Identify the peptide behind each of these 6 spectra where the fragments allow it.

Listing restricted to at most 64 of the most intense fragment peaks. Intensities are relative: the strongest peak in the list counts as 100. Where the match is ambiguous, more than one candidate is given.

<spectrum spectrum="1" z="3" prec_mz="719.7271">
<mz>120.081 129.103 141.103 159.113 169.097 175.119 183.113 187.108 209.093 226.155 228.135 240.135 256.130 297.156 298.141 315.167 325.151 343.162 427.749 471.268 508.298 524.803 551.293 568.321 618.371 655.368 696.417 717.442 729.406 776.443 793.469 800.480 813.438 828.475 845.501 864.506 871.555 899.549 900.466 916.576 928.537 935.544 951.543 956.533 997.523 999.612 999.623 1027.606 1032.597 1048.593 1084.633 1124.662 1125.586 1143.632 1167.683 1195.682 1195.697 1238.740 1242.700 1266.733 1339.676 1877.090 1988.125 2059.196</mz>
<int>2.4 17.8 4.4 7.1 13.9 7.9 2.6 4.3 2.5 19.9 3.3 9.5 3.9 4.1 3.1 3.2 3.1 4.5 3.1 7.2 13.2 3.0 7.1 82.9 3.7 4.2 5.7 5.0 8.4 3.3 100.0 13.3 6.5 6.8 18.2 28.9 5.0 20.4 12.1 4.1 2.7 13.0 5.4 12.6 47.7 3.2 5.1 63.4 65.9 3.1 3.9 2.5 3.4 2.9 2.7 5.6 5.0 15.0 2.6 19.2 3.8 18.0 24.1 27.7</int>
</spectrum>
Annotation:
| m/z | ion |
|---|---|
| 175.119 | y1 +R |
| 471.268 | y4 +PAQ |
| 568.321 | y5 +P |
| 696.417 | y6 +K |
| 793.469 | y7 +P |
| 864.506 | y8 +A |
| 935.544 | y9 +A |
| 1032.597 | y10 +P |
| 1877.090 | y18 |
| 997.523 | b9 |
| 1125.586 | b10 +Q |
| 551.293 | y5-NH3 |
| 776.443 | y7-NH3 |
| 1143.632 | y11-NH3 |
| 1242.700 | y12-NH3 |
| 183.113 | b2-H3PO4 |
| 800.480 | b8-H3PO4 |
| 899.549 | b9-H3PO4 |
| 1027.606 | b10-H3PO4 |
| 1124.662 | b11-H3PO4 |
| 1195.697 | b12-H3PO4 |
| 1266.733 | b13-H3PO4 |
| 141.103 | PA-CO internal |
| 169.097 | PA internal |
| 226.155 | PK internal |
| 228.135 | VQ internal |
| 240.135 | PAA internal |
| 297.156 | QPA internal |
| 618.371 | PPRPAV internal |
Assignment: VT[+79.9663]PPRPAVVQPAAPKPPAQR
ID confidence: 0.99
Molecular formula: C94H158N29O27P | Calculated mass: 2156.1620 Da | Mass error: -1.2 ppm | Precursor neutral mass: 2156.159 Da | Order not fixed by the main ion series: V1-T2, P3-V9, P17-Q19

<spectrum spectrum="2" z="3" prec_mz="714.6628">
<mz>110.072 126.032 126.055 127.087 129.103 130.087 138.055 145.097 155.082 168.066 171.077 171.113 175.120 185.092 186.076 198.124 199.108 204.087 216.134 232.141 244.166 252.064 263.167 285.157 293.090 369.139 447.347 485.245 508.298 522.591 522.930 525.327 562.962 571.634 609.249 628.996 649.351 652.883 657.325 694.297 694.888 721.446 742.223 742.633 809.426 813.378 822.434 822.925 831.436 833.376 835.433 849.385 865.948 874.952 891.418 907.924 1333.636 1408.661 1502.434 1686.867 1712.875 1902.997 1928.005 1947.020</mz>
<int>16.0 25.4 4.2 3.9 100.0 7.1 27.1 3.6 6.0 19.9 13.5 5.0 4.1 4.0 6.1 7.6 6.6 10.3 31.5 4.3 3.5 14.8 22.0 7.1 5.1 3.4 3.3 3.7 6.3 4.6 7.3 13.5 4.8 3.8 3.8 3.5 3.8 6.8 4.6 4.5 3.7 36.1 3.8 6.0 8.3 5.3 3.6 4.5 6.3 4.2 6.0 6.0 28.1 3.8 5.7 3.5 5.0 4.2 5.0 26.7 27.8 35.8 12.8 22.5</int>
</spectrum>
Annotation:
| m/z | ion |
|---|---|
| 175.120 | y1 +R |
| 525.327 | y4 +PRP |
| 263.167 | y4++ |
| 721.446 | y6 +PV |
| 216.134 | b2 +SK |
| 508.298 | y4-NH3 |
| 831.436 | y15-H3PO4++ |
| 198.124 | b2-H2O |
| 199.108 | b2-NH3 |
| 285.157 | b3-H3PO4 |
| 813.378 | b8-H3PO4 |
Assignment: SKS[+79.9663]NDELGKNTS[+79.9663]PVPRPR
ID confidence: 0.50
Next best: S[+79.9663]KSNDELGKNTS[+79.9663]PVPRPR (0.35)
Precursor neutral mass: 2140.967 Da

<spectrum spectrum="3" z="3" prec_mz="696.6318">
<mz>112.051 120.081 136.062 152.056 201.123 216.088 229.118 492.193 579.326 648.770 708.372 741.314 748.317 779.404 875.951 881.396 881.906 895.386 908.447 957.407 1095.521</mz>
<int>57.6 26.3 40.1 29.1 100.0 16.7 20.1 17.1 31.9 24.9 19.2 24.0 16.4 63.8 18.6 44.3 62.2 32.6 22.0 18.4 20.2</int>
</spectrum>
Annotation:
| m/z | ion |
|---|---|
| 579.326 | y4 |
| 708.372 | y5 +E |
| 779.404 | y6 +A |
| 908.447 | y7 +E |
| 229.118 | b2 +DL |
| 881.396 | y15-H3PO4++ |
| 201.123 | a2 |
| 881.906 | y15-H3PO4++ iso1 |
Assignment: DLPDDTVS[+79.9663]EQEAEYQIR
ID confidence: 0.60
Next best: DLPDDT[+79.9663]VSEQEAEYQIR (0.30)
Precursor neutral mass: 2086.874 Da

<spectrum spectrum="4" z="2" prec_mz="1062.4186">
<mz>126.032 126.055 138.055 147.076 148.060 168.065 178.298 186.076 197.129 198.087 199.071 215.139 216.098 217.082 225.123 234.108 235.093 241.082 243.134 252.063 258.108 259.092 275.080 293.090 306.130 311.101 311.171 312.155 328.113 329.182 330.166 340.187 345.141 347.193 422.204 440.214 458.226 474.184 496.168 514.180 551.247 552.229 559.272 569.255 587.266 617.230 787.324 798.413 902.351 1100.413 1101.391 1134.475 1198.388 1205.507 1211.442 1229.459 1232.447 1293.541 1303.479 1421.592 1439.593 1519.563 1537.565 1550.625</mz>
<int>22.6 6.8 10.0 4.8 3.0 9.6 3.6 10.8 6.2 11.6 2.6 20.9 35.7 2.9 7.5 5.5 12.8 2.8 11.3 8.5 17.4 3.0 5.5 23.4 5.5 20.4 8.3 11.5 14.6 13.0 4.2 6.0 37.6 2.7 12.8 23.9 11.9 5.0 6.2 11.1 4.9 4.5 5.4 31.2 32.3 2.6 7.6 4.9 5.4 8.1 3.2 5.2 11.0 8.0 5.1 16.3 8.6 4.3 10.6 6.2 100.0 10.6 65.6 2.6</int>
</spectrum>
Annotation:
| m/z | ion |
|---|---|
| 1537.565 | y15 |
| 474.184 | b4 |
| 587.266 | b5 +I |
| 551.247 | y5-H3PO4 |
| 1439.593 | y15-H3PO4 |
| 1519.563 | y15-H2O |
| 569.255 | b5-H2O |
| 559.272 | a5 |
| 198.087 | GSA-H2O internal |
| 216.098 | GSA internal |
| 617.230 | PGPT[+79.9663]PS internal |
Assignment: [+42.0106]-TSENIPGPT[+79.9663]PSGSAGYSGS[+79.9663]R
ID confidence: 0.15
Next best: [+42.0106]-TSENIPGPT[+79.9663]PSGSAGYS[+79.9663]GSR (0.10); [+42.0106]-TSENIPGPTPSGS[+79.9663]AGYSGS[+79.9663]R (0.10); [+42.0106]-TSENIPGPTPSGS[+79.9663]AGYS[+79.9663]GSR (0.05)
Precursor neutral mass: 2122.823 Da

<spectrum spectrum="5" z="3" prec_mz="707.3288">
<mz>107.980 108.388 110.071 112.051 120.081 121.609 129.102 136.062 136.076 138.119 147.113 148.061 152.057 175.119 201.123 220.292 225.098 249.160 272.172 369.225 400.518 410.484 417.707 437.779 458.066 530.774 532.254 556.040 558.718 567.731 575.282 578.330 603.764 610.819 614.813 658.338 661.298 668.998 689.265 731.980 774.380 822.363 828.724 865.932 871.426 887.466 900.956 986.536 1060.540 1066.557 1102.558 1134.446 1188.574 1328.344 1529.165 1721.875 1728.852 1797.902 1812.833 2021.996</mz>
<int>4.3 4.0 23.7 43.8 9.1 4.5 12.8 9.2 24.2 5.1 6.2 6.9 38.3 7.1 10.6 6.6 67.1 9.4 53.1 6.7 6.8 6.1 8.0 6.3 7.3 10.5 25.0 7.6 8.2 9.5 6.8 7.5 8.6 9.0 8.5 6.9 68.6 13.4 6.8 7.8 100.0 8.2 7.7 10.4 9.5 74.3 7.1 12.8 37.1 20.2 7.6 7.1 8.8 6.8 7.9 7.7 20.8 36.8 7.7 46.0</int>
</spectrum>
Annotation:
| m/z | ion |
|---|---|
| 175.119 | y1 +R |
| 272.172 | y2 +P |
| 532.254 | y4 +ME |
| 661.298 | y5 +E |
| 774.380 | y6 +L |
| 887.466 | y7 +L |
| 986.536 | y8 +V |
| 225.098 | b2 +HS |
| 689.265 | b6 |
| 1134.446 | b10 |
| 567.731 | b10++ |
| 1797.902 | y16-H3PO4 |
| 417.707 | b8-H3PO4++ |
| 558.718 | b10-H2O++ |
| 201.123 | IS internal |
| 110.071 | H immonium |
Assignment: HSPS[+79.9663]ISKDSDVLLEMEPR
ID confidence: 0.65
Next best: HSPSIS[+79.9663]KDSDVLLEMEPR (0.30)
Precursor neutral mass: 2118.965 Da

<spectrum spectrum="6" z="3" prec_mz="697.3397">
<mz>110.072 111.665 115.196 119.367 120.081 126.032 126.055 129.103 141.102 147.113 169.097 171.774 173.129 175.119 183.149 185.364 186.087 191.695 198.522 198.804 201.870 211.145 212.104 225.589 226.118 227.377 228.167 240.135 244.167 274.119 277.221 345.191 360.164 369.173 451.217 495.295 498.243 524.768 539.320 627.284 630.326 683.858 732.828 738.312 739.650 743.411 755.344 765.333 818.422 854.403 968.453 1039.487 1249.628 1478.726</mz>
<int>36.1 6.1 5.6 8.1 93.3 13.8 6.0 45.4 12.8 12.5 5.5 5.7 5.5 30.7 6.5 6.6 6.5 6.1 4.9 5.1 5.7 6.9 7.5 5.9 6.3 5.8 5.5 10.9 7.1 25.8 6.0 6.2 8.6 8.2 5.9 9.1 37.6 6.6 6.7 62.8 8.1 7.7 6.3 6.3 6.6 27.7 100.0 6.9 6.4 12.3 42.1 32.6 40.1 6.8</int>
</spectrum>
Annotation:
| m/z | ion |
|---|---|
| 175.119 | y1 +R |
| 498.243 | y4 +AHD |
| 627.284 | y5 +E |
| 755.344 | y6 +Q |
| 854.403 | y7 +V |
| 968.453 | y8 +N |
| 1039.487 | y9 +A |
| 1249.628 | y11 +PL |
| 738.312 | y6-NH3 |
| 369.173 | y6-H2O++ |
| 274.119 | b3-H3PO4 |
| 630.326 | b6-H3PO4 |
| 743.411 | b7-H3PO4 |
| 183.149 | IP-CO internal |
| 186.087 | AN internal |
| 211.145 | IP internal |
| 495.295 | PLANV internal |
| 110.072 | H immonium |
| 120.081 | F immonium |
Assignment: FGS[+79.9663]VEKIPLANVQEAHDR
ID confidence: 0.99
Molecular formula: C88H141N26O31P | Calculated mass: 2088.9994 Da | Mass error: -1.0 ppm | Precursor neutral mass: 2088.997 Da | Order not fixed by the main ion series: F1-I7, P8-L9, A15-D17

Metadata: The analysed material came from Exaiptasia diaphana. Cleavage enzyme: trypsin. Multiply charged fragments may be listed at their singly charged m/z, since the data were charge-deconvoluted.